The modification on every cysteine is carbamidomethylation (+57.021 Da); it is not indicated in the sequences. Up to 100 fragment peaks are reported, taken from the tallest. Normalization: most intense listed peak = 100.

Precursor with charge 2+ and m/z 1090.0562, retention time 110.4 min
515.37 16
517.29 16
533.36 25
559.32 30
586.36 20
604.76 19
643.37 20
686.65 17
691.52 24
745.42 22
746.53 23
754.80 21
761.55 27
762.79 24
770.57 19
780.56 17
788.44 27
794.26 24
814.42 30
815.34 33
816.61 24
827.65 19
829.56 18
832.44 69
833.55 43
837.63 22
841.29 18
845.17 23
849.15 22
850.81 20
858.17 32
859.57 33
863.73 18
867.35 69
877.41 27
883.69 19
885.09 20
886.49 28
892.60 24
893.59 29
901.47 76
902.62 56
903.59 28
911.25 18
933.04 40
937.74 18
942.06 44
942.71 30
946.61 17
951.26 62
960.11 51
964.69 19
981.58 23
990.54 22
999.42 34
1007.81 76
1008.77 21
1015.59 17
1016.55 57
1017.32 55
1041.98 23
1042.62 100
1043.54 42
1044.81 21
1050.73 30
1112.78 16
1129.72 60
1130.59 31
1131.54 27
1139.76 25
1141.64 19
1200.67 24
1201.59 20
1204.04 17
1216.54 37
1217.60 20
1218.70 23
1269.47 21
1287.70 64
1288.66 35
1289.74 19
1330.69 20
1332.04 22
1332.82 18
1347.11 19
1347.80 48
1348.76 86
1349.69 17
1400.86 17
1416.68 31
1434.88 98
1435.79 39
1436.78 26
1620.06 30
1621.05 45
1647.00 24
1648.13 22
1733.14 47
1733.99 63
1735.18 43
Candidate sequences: {"ATTKMGAGNPLSSAFGQISVLE": "confident"}
Chemical formula: C94H155N25O32S; Monoisotopic mass: 2178.0991 Da; Explained intensity: 32%; Cleavages seen: 9 of 21; Protein's organism: Schizosaccharomyces pombe; Precursor neutral mass: 2178.098 Da; Residues the ladder does not order: A1-M5, G6-N9, P10-L11, G16-I18, S19-V20, L21-E22
Peak identities: 515.37 -> b5-H2O, 533.36 -> b5, 643.37 -> b7-H2O, 745.42 -> y7, 814.42 -> b9-H2O, 832.44 -> b9, 833.55 -> b9 isotope, 892.60 -> y8, 946.61 -> y9-NH3, 960.11 -> b20++, 1042.62 -> b11, 1043.54 -> b11 isotope, 1050.73 -> y10, 1129.72 -> b12, 1130.59 -> b12 isotope, 1216.54 -> b13, 1217.60 -> b13 isotope, 1287.70 -> b14, 1288.66 -> b14 isotope, 1347.80 -> y13, 1434.88 -> b15, 1435.79 -> b15 isotope, 1647.00 -> y17, 1648.13 -> y17 isotope, 1733.14 -> b18

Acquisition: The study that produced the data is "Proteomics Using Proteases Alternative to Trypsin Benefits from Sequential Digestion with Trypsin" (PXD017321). Taxonomy: Schizosaccharomyces pombe OY26. Recorded for this sample: strain: oy26; material: whole cell lysate; extract: in-gel digest with GluC. Proteolysis: Glu-C. The instrument in this experiment was LTQ Orbitrap Elite; ions were fragmented by CID. MS2 resolution: low (0.5 m/z tolerance).